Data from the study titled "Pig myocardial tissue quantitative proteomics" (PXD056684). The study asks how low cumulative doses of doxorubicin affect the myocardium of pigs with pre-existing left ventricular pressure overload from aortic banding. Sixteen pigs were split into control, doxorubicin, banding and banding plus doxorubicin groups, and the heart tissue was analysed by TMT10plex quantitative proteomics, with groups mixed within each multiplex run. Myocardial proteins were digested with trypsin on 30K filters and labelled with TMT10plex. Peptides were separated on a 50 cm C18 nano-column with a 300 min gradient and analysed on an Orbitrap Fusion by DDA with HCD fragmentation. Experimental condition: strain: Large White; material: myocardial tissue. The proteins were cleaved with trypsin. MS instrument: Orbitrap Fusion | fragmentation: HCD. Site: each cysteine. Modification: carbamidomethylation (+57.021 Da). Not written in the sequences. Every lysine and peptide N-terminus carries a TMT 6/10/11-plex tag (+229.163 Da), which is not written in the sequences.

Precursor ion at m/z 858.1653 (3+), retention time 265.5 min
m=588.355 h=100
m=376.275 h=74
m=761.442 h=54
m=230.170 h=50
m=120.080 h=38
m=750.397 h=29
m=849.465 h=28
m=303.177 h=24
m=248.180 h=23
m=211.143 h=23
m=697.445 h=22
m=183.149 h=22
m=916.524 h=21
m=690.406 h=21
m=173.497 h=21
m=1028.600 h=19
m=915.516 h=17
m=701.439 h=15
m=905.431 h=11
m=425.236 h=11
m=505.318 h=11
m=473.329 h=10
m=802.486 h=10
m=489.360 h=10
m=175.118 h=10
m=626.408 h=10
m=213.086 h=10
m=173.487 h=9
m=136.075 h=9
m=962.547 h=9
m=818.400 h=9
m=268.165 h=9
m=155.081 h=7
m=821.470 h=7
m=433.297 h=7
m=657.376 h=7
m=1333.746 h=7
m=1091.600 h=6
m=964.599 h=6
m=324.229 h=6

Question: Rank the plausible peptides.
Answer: VM[Oxidation]TIAPGLFGTPLLNTLPDK
Estimated probability: 0.99
Lower-ranked matches: none in contention

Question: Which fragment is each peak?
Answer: y3 (588.355) | y1 (376.275) | b5 (761.442) | cleaved tag (230.170) | F immonium (120.080) | internal PL (211.143) | b5-CH4SO (697.445) | internal PL-CO (183.149) | y6 (916.524) | b4 (690.406) | b8 (1028.600) | b7 (915.516) | y4 (701.439) | y5 (802.486) | b4-CH4SO (626.408) | internal PD (213.086) | internal PGL (268.165) | internal PG (155.081) | b11 (1333.746) | b8-CH4SO (964.599) | internal PLL (324.229)
Probably co-isolated: ASFTNVIETQFTVSGLTEDQR (3+, m/z 858.11): y1 (175.118) | y2 (303.177) | b5 (750.397) | y7 (818.400) | b6 (849.465) | y8 (905.431) | b7 (962.547) | b8 (1091.600)